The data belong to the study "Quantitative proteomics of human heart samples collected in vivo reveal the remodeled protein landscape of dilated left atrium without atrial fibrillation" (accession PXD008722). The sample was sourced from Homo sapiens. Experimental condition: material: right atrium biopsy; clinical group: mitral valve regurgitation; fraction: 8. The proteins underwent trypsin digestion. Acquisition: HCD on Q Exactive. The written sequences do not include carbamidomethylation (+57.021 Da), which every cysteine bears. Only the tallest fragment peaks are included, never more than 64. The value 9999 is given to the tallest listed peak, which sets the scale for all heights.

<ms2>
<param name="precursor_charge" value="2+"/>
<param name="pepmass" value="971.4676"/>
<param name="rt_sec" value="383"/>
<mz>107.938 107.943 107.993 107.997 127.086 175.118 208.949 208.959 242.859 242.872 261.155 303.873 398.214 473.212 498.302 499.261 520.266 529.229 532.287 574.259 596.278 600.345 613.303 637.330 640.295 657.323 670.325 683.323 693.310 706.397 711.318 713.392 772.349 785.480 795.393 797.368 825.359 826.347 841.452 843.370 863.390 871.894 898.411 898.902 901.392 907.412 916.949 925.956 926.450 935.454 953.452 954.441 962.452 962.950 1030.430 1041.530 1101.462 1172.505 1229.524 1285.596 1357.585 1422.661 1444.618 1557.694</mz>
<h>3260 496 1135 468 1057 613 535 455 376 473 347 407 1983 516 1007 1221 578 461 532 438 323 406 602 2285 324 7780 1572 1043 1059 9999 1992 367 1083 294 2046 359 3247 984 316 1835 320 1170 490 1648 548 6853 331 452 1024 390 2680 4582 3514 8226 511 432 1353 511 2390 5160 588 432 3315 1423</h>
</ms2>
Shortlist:
1) KAGQLSQGAAEEDHGCRK, almost certain
Monoisotopic mass: 1940.9123 Da
Error: +4.3 ppm
Intensity explained: 49%
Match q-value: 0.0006
Species: Homo sapiens
Order not shown by the fragments: G3-Q4, G15-R17
Ions assigned:
498.302 b5
520.266 y4
640.295 y5-NH3
657.323 y5
713.392 b7
772.349 y6
841.452 b9
871.894 y16^2
898.411 b17^2
898.902 y17-NH3^2
901.392 y7
907.412 y17^2
962.452 parent-H2O^2
962.950 parent-NH3^2
1030.430 y8
1041.530 b11
1101.462 y9
1172.505 y10
1229.524 y11
1285.596 b13
1357.585 y12
1422.661 b14
1444.618 y13
1557.694 y14